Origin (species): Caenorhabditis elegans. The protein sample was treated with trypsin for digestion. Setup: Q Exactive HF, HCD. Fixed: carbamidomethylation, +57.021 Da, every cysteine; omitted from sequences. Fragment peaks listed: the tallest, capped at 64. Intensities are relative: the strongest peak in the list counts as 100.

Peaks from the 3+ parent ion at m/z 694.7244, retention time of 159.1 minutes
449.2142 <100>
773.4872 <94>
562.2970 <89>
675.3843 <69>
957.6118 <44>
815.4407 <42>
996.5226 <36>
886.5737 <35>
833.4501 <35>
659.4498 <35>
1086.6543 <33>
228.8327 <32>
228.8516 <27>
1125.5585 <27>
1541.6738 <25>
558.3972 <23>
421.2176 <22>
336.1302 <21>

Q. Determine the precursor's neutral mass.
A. Applying (m/z − 1.00728) × 3 yields 2081.151 Da.

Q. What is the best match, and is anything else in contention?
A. {"(pyro)-QSHLILTGYEALNTLLGKK": "99%"}

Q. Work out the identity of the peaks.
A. 558.3972 y5+; 659.4498 y6+ +T; 773.4872 y7+ +N; 886.5737 y8+ +L; 957.6118 y9+ +A; 1086.6543 y10+ +E; 336.1302 b3+ +(pyro)-QSH; 449.2142 b4+ +L; 562.2970 b5+ +I; 675.3843 b6+ +L; 833.4501 b8+ +TG; 996.5226 b9+ +Y; 1125.5585 b10+ +E; 815.4407 b8-H2O+; 421.2176 a4+

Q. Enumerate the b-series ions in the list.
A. b3, b4, b5, b6, b8, b9 and b10.

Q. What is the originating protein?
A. Acetyl-CoA carboxylase (pod-2, H2L0M0), residues 1709 to 1727.

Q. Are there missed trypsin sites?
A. It contains 1, located after K18.